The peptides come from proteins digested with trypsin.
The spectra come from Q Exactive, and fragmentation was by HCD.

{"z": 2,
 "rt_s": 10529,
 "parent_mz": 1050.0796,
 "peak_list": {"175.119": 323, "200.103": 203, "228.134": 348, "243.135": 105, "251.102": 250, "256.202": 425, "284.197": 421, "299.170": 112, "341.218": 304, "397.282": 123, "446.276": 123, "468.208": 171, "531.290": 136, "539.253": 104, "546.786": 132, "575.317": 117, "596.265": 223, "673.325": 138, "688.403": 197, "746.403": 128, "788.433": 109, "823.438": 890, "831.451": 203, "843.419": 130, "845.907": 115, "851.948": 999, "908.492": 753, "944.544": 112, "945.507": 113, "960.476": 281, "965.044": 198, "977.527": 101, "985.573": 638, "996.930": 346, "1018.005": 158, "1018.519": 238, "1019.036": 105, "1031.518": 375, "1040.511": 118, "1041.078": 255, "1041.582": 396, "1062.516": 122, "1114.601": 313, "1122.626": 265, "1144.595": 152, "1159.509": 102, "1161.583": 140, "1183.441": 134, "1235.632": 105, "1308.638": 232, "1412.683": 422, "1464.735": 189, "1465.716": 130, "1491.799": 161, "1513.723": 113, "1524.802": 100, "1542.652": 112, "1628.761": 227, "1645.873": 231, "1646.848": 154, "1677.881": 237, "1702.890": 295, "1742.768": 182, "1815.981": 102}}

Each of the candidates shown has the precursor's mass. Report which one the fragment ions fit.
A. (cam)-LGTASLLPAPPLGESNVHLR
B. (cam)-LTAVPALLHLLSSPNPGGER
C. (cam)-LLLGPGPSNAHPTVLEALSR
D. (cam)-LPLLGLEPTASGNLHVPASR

C, peptide (cam)-LLLGPGPSNAHPTVLEALSR.

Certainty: strong, 85%
Fragment assignments: [(175.119, "y1"), (243.135, "int(LE)"), (256.202, "a2"), (284.197, "b2"), (397.282, "b3"), (446.276, "y4"), (575.317, "y5"), (688.403, "y6"), (746.403, "y14^2+"), (823.438, "y16^2+"), (851.948, "y17^2+"), (908.492, "y18^2+"), (965.044, "y19^2+"), (985.573, "y9"), (1041.078, "prec-H2O^2+"), (1041.582, "prec-NH3^2+"), (1114.601, "b11"), (1122.626, "y10"), (1491.799, "y14"), (1645.873, "y16"), (1702.890, "y17"), (1815.981, "y18")]